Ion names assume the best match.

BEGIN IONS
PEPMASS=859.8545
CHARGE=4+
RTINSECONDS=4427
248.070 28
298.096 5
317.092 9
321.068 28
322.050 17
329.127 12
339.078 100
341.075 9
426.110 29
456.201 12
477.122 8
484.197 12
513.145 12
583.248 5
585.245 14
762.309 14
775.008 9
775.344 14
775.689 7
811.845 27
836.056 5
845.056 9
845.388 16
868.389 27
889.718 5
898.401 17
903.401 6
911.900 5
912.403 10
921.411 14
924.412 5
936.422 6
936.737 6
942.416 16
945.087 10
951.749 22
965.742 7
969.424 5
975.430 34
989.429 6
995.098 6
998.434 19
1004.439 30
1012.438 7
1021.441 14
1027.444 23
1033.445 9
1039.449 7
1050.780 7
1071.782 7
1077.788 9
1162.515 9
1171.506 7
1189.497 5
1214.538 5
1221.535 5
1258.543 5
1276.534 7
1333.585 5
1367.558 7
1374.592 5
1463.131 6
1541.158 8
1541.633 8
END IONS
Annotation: 339.078 y2 +C[Carbamidomethyl]C[Carbamidomethyl] | 426.110 y3 +S | 513.145 y4 +S | 484.197 b4 | 585.245 b5 +T | 583.248 b9 2+ | 762.309 b12 2+ +PTC[Carbamidomethyl] | 811.845 b13 2+ +V | 868.389 b14 2+ +I | 911.900 b15 2+ +S | 775.008 b19 3+ | 845.056 b21 3+ +PL | 898.401 b22 3+ +C[Carbamidomethyl] | 951.749 b23 3+ +C[Carbamidomethyl] | 975.430 b24 3+ +A | 1004.439 b25 3+ +S | 1033.445 b26 3+ +S | 321.068 y2-H2O | 329.127 b3-H2O | 903.401 b15-NH3 2+ | 1541.158 b26-NH3 2+ | 456.201 a4 | 248.070 internal-SC[Carbamidomethyl] | 298.096 internal-C[Carbamidomethyl]H | 775.344 b19 3+ 13C | 845.388 b21 3+ 13C | 912.403 b15 2+ 13C
Leading candidate: VSC[Carbamidomethyl]HTTC[Carbamidomethyl]YRPTC[Carbamidomethyl]VISSC[Carbamidomethyl]PRPLC[Carbamidomethyl]C[Carbamidomethyl]ASSC[Carbamidomethyl]C[Carbamidomethyl]
Confidence: 0.99
Modifications: carbamidomethylation on C3, carbamidomethylation on C7, carbamidomethylation on C12, carbamidomethylation on C17, carbamidomethylation on C22, carbamidomethylation on C23, carbamidomethylation on C27 and carbamidomethylation on C28
Molecular formula: C134H218N44O46S8
Calculated monoisotopic mass: 3435.3838 Da
Bond coverage: 14 of 27
Observed mass: 3435.389 Da

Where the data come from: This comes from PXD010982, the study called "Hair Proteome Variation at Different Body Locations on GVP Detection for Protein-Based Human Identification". The sample derives from Homo sapiens. The study examines how the hair proteome varies between body locations (head, arm, pubic) and whether this affects detection of genetically variant peptides used for protein-based human identification. Single one-inch hairs from three individuals, four replicate hairs per body location, were analysed by bottom-up proteomics, including one replicate set prepared by protein/DNA co-extraction. Enzymatic digestion was performed using trypsin. Acquired on Q Exactive with HCD.